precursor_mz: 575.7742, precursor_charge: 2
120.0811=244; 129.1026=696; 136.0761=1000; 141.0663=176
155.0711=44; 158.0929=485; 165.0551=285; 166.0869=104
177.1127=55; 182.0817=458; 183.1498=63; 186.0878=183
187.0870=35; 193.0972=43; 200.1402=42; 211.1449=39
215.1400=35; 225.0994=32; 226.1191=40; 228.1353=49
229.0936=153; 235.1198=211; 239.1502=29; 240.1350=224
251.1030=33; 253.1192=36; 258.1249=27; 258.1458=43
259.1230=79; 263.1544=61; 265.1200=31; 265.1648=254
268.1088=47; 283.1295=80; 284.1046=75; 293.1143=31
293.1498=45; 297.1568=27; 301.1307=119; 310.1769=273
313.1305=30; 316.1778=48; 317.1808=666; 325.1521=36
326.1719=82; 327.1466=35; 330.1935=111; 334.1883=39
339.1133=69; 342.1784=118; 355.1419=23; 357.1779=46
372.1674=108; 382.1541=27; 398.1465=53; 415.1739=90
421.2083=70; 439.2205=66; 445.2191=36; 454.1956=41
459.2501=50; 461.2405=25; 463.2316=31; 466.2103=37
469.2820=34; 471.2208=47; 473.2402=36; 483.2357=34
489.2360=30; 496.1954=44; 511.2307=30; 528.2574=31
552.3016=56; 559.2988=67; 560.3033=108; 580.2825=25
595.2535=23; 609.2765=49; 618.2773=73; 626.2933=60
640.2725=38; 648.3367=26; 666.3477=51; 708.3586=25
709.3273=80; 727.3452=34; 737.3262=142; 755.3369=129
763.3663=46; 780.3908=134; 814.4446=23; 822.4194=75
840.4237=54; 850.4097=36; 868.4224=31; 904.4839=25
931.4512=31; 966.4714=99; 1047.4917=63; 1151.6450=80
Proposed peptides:
  HPLDYELTY, secure
Molecular formula: C54H75N11O17; Calculated mass: 1149.5342 Da; Precursor mass error: -0.3 ppm; Matched intensity: 27%; Bond coverage: 6 of 8; Protein's organism: Homo sapiens; Measured neutral mass: 1149.534 Da
Ion assignments: 136.0761: imm. Y, 182.0817: y1, 235.1198: b2, 265.1200: y2-H2O, 283.1295: y2, 326.1719: PLD internal, 330.1935: b3-H2O, 445.2191: b4-H2O, 463.2316: b4, 489.2360: PLDY internal, 618.2773: PLDYE internal, 626.2933: b5, 727.3452: a6, 737.3262: b6-H2O, 755.3369: b6, 840.4237: a7, 850.4097: b7-H2O, 868.4224: b7
Likely interfering peptide: NAWNNLEKY [z=2] - 186.0878: b2, 310.1769: y2, 372.1674: b3, 439.2205: y3, 552.3016: y4, 666.3477: y5, 780.3908: y6, 966.4714: y7

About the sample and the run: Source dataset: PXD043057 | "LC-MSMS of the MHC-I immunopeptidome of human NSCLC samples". The sample is from Homo sapiens. No protease step here; the peptides were measured undigested. The data come from orbitrap.